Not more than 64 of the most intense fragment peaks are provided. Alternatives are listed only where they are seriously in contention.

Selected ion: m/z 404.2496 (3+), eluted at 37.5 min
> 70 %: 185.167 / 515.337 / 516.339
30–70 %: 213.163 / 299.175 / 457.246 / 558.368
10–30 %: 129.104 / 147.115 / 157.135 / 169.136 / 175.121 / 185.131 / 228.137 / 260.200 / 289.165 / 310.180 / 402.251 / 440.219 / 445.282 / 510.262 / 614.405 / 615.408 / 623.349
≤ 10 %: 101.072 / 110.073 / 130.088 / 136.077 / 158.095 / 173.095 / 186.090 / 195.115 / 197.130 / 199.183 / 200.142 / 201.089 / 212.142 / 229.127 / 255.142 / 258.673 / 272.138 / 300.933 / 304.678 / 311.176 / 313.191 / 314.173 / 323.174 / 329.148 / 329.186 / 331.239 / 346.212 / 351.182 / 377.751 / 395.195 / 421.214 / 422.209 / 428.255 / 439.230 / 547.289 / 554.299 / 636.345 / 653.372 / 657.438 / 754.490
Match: KAEQPVLNALK
Estimated probability: 99%
Elemental formula: C54H95N15O16 | Theoretical neutral mass: 1209.7081 Da | Error: +15.5 ppm | Bond coverage: 9 of 10 | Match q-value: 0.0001
Identified fragments: 101.072 imm. Q; 129.104 y(1)-H2O+; 130.088 y(1)-NH3+; 147.115 y(1)+; 200.142 b(2)+; 229.127 b(4)++; 260.200 y(2)+; 299.175 internal LNA; 311.176 b(3)-H2O+; 329.148 internal AEQ; 329.186 b(3)+; 331.239 y(3)+; 377.751 y(7)++; 428.255 y(4)-NH3+; 440.219 b(4)-NH3+; 445.282 y(4)+; 457.246 b(4)+; 554.299 b(5)+; 558.368 y(5)+; 636.345 b(6)-NH3+; 653.372 b(6)+; 657.438 y(6)+; 754.490 y(7)+

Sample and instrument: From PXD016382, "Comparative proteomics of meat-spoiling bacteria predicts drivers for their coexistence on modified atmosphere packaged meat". The sample: material: bacterial cells; medium: meat simulation medium; time: exponential growth phase. Peptides were produced with trypsin as the protease. The instrument in this experiment was Q Exactive HF-X; ions were fragmented by HCD.